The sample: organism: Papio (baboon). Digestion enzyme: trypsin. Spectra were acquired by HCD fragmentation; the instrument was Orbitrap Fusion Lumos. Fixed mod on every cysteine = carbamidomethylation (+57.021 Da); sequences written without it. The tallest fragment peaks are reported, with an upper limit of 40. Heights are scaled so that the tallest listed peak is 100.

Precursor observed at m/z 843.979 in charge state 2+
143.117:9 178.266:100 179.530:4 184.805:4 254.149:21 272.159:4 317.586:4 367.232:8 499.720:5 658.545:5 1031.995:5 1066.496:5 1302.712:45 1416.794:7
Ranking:
1. ALSLLLHAADISHPTK, 60%
Measured neutral mass: 1685.943 Da
Ion assignments: y(12) at 1302.712, b(3)-H2O at 254.149, b(4)-H2O at 367.232, b(3) at 272.159